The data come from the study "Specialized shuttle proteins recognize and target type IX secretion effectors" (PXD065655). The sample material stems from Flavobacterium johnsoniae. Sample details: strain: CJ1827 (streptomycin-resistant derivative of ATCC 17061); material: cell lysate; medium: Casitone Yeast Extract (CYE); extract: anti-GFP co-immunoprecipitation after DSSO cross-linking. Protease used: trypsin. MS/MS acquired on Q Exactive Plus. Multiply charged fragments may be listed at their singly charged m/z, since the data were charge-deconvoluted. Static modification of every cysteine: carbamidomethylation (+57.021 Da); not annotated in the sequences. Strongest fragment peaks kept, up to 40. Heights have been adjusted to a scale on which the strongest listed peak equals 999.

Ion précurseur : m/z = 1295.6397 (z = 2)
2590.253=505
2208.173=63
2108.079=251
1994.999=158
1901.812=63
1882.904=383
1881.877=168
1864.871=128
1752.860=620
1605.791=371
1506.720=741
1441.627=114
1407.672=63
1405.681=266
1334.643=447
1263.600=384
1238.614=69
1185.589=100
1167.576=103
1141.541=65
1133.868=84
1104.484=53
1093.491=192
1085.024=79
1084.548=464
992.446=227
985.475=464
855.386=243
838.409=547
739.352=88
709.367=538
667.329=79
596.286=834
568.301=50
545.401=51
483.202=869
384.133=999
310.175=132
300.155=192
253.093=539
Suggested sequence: DHMVLLEFVTAAGITHGMDELYK
Probability: 99%
Modifications: none | Calculated mass: 2589.2607 Da | Precursor error: +1.6 ppm | Intensity explained: 89% | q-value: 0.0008 | Protein match: Green fluorescent protein (GFP, P42212) | Taxon: Aequorea victoria | Measured neutral mass: 2589.265 Da
Ion assignments: 310.175 y2, 667.329 y5, 855.386 y7, 992.446 y8, 1093.491 y9, 1263.600 y11, 1334.643 y12, 1405.681 y13, 1506.720 y14, 1605.791 y15, 1752.860 y16, 1881.877 y17, 1994.999 y18, 2108.079 y19, 253.093 b2, 384.133 b3, 483.202 b4, 596.286 b5, 709.367 b6, 838.409 b7, 985.475 b8, 1084.548 b9, 1185.589 b10, 1864.871 y17-NH3, 1167.576 b10-H2O, 1238.614 b11-H2O, 2590.253 parent